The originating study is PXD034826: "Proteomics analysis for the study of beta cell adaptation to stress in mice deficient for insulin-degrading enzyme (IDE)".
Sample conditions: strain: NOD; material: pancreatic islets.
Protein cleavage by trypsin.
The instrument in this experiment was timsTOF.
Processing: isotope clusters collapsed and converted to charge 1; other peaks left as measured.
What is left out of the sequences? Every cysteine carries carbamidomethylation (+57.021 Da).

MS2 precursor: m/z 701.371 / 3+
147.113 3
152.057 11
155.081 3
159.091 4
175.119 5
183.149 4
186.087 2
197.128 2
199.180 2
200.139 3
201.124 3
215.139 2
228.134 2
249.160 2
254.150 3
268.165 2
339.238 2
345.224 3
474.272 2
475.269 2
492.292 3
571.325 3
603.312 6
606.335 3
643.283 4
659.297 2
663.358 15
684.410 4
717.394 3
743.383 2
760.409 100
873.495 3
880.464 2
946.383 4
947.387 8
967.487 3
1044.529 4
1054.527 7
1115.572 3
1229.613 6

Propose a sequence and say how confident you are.
VGPLGFLSTGDANLPGNFGLR (confidence 99%)

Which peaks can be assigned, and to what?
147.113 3 ?
152.057 11 ?
155.081 3 int. GP
159.091 4 ?
175.119 5 y1+
183.149 4 ?
186.087 2 int. AN
197.128 2 ?
199.180 2 ?
200.139 3 int. NL-CO
201.124 3 int. LS
215.139 2 ?
228.134 2 int. NL
249.160 2 ?
254.150 3 b3+
268.165 2 int. GPL
339.238 2 ?
345.224 3 y3+
474.272 2 ?
475.269 2 y4-NH3+
492.292 3 y4+
571.325 3 b6+
603.312 6 ?
606.335 3 y5+
643.283 4 ?
659.297 2 ?
663.358 15 y6+
684.410 4 b7+
717.394 3 ?
743.383 2 y7-NH3+
760.409 100 y7+
873.495 3 y8+
880.464 2 ?
946.383 4 ?
947.387 8 ?
967.487 3 ?
1044.529 4 b11+
1054.527 7 ?
1115.572 3 b12+
1229.613 6 b13+

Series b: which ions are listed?
b3, b6, b7, b11, b12 and b13.

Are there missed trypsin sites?
Zero.